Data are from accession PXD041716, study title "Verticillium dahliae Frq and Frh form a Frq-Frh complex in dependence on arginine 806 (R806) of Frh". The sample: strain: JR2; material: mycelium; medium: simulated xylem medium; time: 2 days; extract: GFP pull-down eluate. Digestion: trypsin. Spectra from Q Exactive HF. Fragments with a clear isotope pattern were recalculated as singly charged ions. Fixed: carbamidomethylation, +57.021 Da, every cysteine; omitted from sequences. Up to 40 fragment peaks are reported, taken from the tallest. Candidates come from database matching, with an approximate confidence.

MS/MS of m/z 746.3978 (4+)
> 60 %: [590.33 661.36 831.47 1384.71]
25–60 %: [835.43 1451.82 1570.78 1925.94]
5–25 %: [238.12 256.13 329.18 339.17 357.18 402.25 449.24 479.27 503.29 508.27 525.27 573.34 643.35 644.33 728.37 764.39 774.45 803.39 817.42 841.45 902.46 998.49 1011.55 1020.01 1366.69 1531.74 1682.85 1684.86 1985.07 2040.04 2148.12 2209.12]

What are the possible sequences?
SPATPAPAAAYAEPVHPPAELLGIASTNLR
ID confidence: 0.99

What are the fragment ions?
- 238.12: b3-H2O
- 256.13: b3
- 329.18: a4
- 339.17: b4-H2O
- 357.18: b4
- 402.25: y3
- 503.29: y4
- 508.27: int. PPAEL
- 525.27: b6
- 590.33: y5
- 643.35: y6-H2O
- 644.33: y6-NH3
- 661.36: y6
- 764.39: b9
- 774.45: y7
- 817.42: b10-H2O
- 831.47: y8
- 835.43: b10
- 998.49: b11
- 1020.01: b21++
- 1451.82: y14
- 1531.74: b16
- 1925.94: b20
- 1985.07: y19
- 2148.12: y20
- 2209.12: b23

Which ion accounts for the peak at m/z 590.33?
The peak at m/z 590.33 comes from y5, that is, the last 5 residues (STNLR), charge 1+.

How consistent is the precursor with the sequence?
Theory gives m/z 746.3975; the error is then +0.3 ppm.

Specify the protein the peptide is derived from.
methylcrotonoyl-CoA carboxylase (BJF96_g7895, A0AA44WDG7), residues 351 to 380 (other genes whose proteins hold it: 1).